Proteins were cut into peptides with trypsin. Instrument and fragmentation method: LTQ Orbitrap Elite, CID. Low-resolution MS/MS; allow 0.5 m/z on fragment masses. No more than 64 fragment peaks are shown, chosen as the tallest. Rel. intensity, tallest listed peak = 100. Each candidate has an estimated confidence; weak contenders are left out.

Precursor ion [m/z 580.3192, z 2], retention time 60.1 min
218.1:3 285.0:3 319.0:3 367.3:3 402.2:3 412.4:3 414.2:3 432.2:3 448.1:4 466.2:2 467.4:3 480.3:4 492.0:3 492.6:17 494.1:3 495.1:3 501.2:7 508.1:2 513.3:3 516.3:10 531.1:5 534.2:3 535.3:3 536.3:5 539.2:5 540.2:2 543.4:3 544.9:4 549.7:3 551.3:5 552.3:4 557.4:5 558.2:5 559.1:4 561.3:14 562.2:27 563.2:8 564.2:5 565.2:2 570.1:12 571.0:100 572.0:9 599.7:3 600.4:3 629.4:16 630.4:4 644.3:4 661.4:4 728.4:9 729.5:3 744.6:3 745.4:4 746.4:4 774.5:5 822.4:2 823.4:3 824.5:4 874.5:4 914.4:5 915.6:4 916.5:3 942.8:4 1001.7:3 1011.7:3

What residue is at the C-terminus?
The residue is lysine (K).

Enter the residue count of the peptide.
Its length is 12 residues.

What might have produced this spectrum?
ASSGEVLNAIAK
Certainty: 99%

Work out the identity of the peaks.
* 285.0 = b4-H2O
* 402.2 = y4
* 414.2 = b5-H2O
* 432.2 = b5
* 513.3 = b6-H2O
* 516.3 = y5
* 531.1 = b6
* 571.0 = precursor-H2O²⁺
* 629.4 = y6
* 630.4 = y6 M+1
* 644.3 = b7
* 728.4 = y7
* 729.5 = y7 M+1

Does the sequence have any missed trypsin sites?
No missed cleavages.

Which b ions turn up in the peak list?
b5, b6 and b7.

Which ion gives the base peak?
m/z 571.0 = precursor-H2O²⁺; the whole peptide after loss of water.